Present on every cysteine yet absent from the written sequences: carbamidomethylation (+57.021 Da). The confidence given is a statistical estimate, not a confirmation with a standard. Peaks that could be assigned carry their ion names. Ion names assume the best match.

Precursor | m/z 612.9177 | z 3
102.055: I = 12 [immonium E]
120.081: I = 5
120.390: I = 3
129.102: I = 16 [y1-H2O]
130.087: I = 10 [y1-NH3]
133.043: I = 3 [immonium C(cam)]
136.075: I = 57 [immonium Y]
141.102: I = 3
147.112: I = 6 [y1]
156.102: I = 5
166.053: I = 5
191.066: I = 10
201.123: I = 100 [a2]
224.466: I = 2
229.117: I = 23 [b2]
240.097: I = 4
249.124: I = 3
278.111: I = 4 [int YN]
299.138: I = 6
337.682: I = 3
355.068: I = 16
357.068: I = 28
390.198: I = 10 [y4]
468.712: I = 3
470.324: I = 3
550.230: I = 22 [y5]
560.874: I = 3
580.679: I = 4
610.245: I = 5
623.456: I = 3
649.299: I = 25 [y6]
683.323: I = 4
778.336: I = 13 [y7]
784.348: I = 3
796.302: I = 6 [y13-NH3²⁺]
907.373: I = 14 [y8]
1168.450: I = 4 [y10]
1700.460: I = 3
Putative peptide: DIYYNNM(ox)EEVCGGEK
Conf.: almost certain, 99%
Also possible: nothing close
Modifications: oxidation on M7 | Chemical formula: C76H113N19O30S2 | Mass error: -1.6 ppm | Matched intensity: 73% | From protein: Atlastin-3 (ATL3, Q6DD88) | Position in protein: 361-375 | Measured neutral mass: 1835.731 Da

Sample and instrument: Material from Homo sapiens was analysed. The sample: material: colorectal tissue, microdissected cells (FFPE); clinical group: normal mucosa. Proteolysis: trypsin. Fragmentation | HCD.